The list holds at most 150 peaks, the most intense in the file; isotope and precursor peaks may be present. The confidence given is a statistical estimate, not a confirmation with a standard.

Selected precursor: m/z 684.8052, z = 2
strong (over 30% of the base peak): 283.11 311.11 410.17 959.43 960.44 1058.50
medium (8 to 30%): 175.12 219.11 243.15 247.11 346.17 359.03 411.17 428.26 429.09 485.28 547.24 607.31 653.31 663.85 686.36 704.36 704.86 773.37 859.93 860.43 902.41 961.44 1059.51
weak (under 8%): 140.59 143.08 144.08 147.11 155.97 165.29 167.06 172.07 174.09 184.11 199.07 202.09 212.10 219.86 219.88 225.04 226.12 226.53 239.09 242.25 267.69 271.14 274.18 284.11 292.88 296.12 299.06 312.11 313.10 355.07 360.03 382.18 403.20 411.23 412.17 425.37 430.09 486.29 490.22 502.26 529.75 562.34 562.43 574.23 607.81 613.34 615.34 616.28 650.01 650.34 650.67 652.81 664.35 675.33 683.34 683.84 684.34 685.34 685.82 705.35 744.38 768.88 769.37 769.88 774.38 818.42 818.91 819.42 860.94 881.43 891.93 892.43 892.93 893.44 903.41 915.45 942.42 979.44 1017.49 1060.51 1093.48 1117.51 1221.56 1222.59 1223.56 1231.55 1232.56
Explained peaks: y1 (175.12); y2 (274.18); y4 (428.26); y5 (485.28); y6 (613.34); y7 (773.37); y8 (902.41); y9 (959.43); y10 (1058.50); y10²⁺ (529.75); y11 (1221.56); b2 (311.11); b3 (410.17); y9-NH3 (942.42); b2-CH4SO (247.11); b3-CH4SO (346.17); b4-CH4SO (403.20); a2 (283.11); a3 (382.18); precursor-CH4SO²⁺ (652.81); GPG internal (212.10); a2 M+1 (284.11); b2 M+1 (312.11); y5 M+1 (486.29); precursor-CH4SO²⁺ M+1 (653.31); y7 M+1 (774.38); y8 M+1 (903.41); y9 M+1 (960.44); y9 M+2 (961.44); y10 M+1 (1059.51); y10 M+2 (1060.51)
Candidate sequences: {"M[Oxidation]YVGEC[Carbamidomethyl]QGPGVR": "almost certain"}
PTMs: oxidation on M1 and carbamidomethylation on C6
Error: -0.3 ppm
Bonds covered: 10 of 11
Source protein: Rab3 GTPase-activating protein catalytic subunit (RAB3GAP1, Q15042)
Location: 176-187
Order not shown by the fragments: P9-G10

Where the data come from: Species sampled: Homo sapiens. Sample details: strain: NB4; material: cells; medium: RPMI-1640; method: label-free nanoLC-MS/MS, Q Exactive, Top10 HCD. The enzyme used for digestion was trypsin. The method of fragmentation was HCD.